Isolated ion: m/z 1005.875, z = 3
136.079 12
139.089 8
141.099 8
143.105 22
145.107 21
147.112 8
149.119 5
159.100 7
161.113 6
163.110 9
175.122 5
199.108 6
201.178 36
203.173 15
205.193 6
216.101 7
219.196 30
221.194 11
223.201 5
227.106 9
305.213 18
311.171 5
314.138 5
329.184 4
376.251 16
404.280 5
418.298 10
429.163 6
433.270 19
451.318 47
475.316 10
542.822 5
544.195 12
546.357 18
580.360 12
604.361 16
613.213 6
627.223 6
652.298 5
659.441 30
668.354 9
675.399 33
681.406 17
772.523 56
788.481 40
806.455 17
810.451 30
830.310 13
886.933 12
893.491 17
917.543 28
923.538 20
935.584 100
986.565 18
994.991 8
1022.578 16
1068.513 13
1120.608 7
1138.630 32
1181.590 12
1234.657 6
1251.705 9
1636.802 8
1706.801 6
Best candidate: (+304.21)-QLLLYPESDDSAQLSQIETEK(+304.21) (secure)
Mods: an iTRAQ 8-plex tag on the N-terminus and an iTRAQ 8-plex tag on K21
Formula: C118[13C]14H215N31[15N]2O46
Share of listed intensity explained: 43%
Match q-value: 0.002
Residues whose order the peaks leave open: P6-Q13, S15-Q16
Peak labels:
136.079 12 immonium Y
139.089 8 none
141.099 8 none
143.105 22 none
145.107 21 none
147.112 8 none
149.119 5 none
159.100 7 none
161.113 6 none
163.110 9 none
175.122 5 none
199.108 6 none
201.178 36 none
203.173 15 none
205.193 6 none
216.101 7 none
219.196 30 none
221.194 11 none
223.201 5 none
227.106 9 none
305.213 18 intact tag
311.171 5 int QLS-H2O
314.138 5 none
329.184 4 int QLS
376.251 16 none
404.280 5 none
418.298 10 none
429.163 6 int PESD
433.270 19 b1
451.318 47 y1
475.316 10 none
542.822 5 none
544.195 12 none
546.357 18 b2
580.360 12 y2
604.361 16 none
613.213 6 none
627.223 6 none
652.298 5 none
659.441 30 b3
668.354 9 none
675.399 33 none
681.406 17 y3
772.523 56 b4
788.481 40 none
806.455 17 none
810.451 30 y4
830.310 13 none
886.933 12 none
893.491 17 none
917.543 28 none
923.538 20 y5
935.584 100 b5
986.565 18 none
994.991 8 none
1022.578 16 none
1068.513 13 none
1120.608 7 y7-H2O
1138.630 32 y7
1181.590 12 none
1234.657 6 none
1251.705 9 y8
1636.802 8 none
1706.801 6 none

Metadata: Species listed for the study: Lupinus albus and Lupinus mutabilis. Conditions of this sample: material: embryonic axes; time: 96 h in vitro culture; medium: Heller medium. Proteins were proteolysed with trypsin. What were the spectra measured on? Q Exactive.